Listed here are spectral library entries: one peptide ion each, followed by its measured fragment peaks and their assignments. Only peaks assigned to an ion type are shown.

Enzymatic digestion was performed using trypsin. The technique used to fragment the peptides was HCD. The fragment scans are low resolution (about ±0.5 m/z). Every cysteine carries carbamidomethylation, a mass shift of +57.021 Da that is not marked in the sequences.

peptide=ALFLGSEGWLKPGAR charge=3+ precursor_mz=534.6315
157.13 / 785 = a2 or y1-H2O
159.15 / 180 = imm(W)
175.16 / 123 = y1
185.17 / 450 = b2
286.24 / 53 = y3-NH3
303.24 / 58 = y3
332.23 / 137 = b3
383.27 / 123 = y4-NH3
400.34 / 999 = y4
401.26 / 232 = y4+i
414.27 / 53 = y7^2
442.83 / 166 = y8^2
528.44 / 378 = y5
529.40 / 102 = y5+i
550.86 / 60 = y10^2
579.38 / 257 = y11^2
635.93 / 93 = y12^2
641.54 / 668 = y6
642.51 / 287 = y6+i
827.62 / 180 = y7
828.60 / 111 = y7+i
884.69 / 412 = y8
885.69 / 222 = y8+i
1013.73 / 72 = y9
1157.80 / 277 = y11
1158.76 / 230 = y11+i
Certainty: very high, 99%

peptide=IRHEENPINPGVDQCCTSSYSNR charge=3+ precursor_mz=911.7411
175.15 / 232 = y1
376.22 / 137 = y3
390.21 / 461 = b6^2
438.81 / 572 = b7^2
626.36 / 133 = y5
665.37 / 164 = b5
713.50 / 231 = y6
767.51 / 584 = y13^2
779.56 / 999 = b6
780.53 / 487 = b6+i
814.53 / 401 = y7
815.49 / 173 = y7+i
961.70 / 445 = a8
974.60 / 322 = y8
975.55 / 246 = y8+i
989.71 / 264 = b8
1103.73 / 886 = b9
1104.79 / 406 = b9+i
1134.51 / 198 = y9
1262.72 / 143 = y10
1377.78 / 172 = y11
1378.76 / 169 = y11+i
1630.84 / 175 = y14
Certainty: very high, 99%

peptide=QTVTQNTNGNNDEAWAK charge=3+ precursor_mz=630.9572
147.16 / 353 = y1
159.18 / 395 = imm(W)
212.08 / 999 = b2-H2O
218.16 / 421 = y2
230.16 / 340 = b2
311.18 / 304 = b3-H2O
329.25 / 224 = b3
404.32 / 377 = y3
430.23 / 173 = b4
475.31 / 169 = y4
719.49 / 258 = y6
1004.63 / 168 = y9
Certainty: very high, 99%

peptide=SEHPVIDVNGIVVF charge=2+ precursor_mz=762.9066
166.16 / 470 = y1
199.18 / 300 = b2-H2O
217.19 / 161 = b2
265.21 / 380 = y2
336.26 / 193 = b3-H2O
354.18 / 400 = b3
439.36 / 76 = b8^2
451.24 / 143 = b4
522.35 / 144 = a5
550.31 / 232 = b5
663.40 / 270 = b6
778.46 / 759 = b7
779.47 / 190 = b7+i
849.55 / 118 = a8
859.57 / 121 = b8-H2O
877.56 / 657 = b8
878.58 / 224 = b8+i
991.68 / 97 = b9
1031.63 / 84 = b10-NH3
1048.68 / 999 = b10
1144.73 / 140 = b11-NH3
1161.81 / 533 = b11
1260.81 / 145 = b12
1261.75 / 133 = b12+i
Certainty: very high, 99%